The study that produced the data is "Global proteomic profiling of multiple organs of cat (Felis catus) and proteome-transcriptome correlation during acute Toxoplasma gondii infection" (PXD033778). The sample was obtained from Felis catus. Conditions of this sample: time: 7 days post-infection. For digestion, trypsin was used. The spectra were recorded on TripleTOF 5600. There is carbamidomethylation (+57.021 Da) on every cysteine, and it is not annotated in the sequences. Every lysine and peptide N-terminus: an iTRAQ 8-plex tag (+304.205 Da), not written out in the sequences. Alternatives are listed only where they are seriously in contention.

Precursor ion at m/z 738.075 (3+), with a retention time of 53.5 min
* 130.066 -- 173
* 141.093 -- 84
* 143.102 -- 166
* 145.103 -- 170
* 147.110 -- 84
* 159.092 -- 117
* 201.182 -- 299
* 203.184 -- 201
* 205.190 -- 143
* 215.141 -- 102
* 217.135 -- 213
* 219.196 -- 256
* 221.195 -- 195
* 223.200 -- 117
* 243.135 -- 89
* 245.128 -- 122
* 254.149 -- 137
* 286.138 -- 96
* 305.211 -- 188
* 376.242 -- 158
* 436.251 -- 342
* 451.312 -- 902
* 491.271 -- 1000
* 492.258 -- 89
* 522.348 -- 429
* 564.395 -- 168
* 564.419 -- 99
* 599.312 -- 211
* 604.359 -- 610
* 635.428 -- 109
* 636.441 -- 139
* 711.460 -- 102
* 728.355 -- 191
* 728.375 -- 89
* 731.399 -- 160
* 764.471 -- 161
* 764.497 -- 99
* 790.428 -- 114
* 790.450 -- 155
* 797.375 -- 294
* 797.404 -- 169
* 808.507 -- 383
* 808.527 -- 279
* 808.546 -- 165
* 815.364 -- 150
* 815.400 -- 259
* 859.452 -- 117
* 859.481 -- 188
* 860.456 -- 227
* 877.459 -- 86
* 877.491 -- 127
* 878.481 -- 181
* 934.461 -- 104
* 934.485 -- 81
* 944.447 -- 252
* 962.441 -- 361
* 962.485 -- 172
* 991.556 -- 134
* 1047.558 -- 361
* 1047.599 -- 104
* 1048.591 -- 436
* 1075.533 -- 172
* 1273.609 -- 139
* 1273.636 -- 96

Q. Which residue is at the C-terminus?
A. Lysine (K)

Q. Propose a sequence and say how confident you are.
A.
#1 MYESFIESLPFLK | secure, 99%

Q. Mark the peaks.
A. 305.211 [cleaved tag], 436.251 [b1], 451.312 [y1], 564.395 [y2], 599.312 [b2], 711.460 [y3], 728.355 [b3], 797.375 [b4-18], 808.527 [y4], 815.400 [b4], 934.461 [a5], 944.447 [b5-18], 962.441 [b5], 1075.533 [b6], 1273.609 [b8-18]

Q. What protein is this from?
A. Cyclic nucleotide-binding domain-containing protein (PRKAR2B, A0ABI7XAI9), residues 466 to 478.

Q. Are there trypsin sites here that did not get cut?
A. There are none.

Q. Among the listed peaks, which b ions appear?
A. b1, b2, b3, b4, b5 and b6.